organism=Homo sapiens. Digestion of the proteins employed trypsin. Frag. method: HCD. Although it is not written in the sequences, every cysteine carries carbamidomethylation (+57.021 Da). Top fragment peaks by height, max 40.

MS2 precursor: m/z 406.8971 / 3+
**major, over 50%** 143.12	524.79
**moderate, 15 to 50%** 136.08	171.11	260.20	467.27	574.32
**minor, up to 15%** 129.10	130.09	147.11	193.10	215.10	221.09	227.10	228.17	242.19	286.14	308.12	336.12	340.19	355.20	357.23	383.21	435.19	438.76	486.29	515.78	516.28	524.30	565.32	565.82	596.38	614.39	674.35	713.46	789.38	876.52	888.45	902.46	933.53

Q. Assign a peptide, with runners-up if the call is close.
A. AVDGYVKPQ[+0.9840]IK [confident, 99%]

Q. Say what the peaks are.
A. y_9^2+ 524.79; a_2 143.12; y_2 260.20; y_8^2+ 467.27; b_2 171.11; y_10^2+ 574.32; immonium Y 136.08; DGY internal 336.12; y_6 713.46; y_4 486.29; y_1-H2O 129.10; y_5 614.39; y_1 147.11; y_1-NH3 130.09; VDGY internal 435.19; y_9-H2O^2+ 13C 516.28; y_7^2+ 438.76; y_9-H2O^2+ 515.78; KPQ[+0.9840] internal 355.20; y_6^2+ 357.23; PQ[+0.9840] internal 227.10; VK internal 228.17; y_2-H2O 242.19; y_7 876.52; y_10-H2O^2+ 565.32; GY-CO internal 193.10; VD internal 215.10; b_3 286.14; GY internal 221.09; y_10^3+ 383.21; PQ[+0.9840]I internal 340.19